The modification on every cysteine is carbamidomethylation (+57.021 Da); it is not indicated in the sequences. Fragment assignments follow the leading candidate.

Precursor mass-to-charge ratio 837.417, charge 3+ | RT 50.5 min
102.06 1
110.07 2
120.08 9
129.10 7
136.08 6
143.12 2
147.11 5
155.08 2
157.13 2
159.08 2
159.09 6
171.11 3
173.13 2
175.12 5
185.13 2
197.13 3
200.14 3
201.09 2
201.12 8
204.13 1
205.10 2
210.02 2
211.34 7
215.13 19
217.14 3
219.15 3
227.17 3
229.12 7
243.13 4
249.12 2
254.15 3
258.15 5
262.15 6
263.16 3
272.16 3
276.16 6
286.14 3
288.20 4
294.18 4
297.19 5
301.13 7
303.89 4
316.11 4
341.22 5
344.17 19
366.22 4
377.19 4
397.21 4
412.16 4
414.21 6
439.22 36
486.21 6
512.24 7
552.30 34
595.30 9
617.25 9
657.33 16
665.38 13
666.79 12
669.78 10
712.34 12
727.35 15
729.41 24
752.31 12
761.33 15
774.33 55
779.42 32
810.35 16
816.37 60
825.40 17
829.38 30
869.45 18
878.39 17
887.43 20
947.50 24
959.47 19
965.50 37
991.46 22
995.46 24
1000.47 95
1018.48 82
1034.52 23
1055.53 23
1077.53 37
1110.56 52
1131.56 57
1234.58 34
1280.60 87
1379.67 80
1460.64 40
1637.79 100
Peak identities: 147.11 [y1+ +K] | 276.16 [y2+ +E] | 439.22 [y3+ +Y] | 552.30 [y4+ +I] | 665.38 [y5+ +I] | 779.42 [y6+ +N] | 965.50 [y7+ +W] | 1280.60 [y10+ +DAE] | 1379.67 [y11+ +V] | 229.12 [b2+ +LD] | 512.24 [b5+ +DPA] | 1018.48 [b9+] | 1131.56 [b10+ +I] | 129.10 [y1-H2O+] | 258.15 [y2-H2O+] | 947.50 [y7-H2O+] | 1077.53 [y8-NH3+] | 1000.47 [b9-H2O+] | 201.12 [a2+] | 200.14 [internal AK] | 201.09 [internal AE] | 227.17 [internal II] | 297.19 [internal PAK] | 301.13 [internal WN] | 316.11 [internal DAE] | 341.22 [internal NII] | 414.21 [internal WNI] | 102.06 [imm E] | 136.08 [imm Y] | 159.09 [imm W]
Top candidate: LDDPAKYQSIVDAEWNIIYEK
Match confidence: 0.99
Mods: none | Elemental formula: C115H172N26O37 | Calculated monoisotopic mass: 2509.2377 Da | Explained intensity: 46% | Bonds covered: 12 of 20 | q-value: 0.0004 | Protein match: T-complex protein 1 subunit eta (PPAR00522_LOCUS4952, A0A7S0UPR3) | Position in protein: 263-283

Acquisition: The origin of the sample is Polytomella sp. SAG 198.80. The sample: strain: SAG 198.80; material: cells; medium: HBP medium with butyrate (1 gC/L); time: exponential growth phase. Protease used: trypsin. Instrument of acquisition: Q Exactive HF.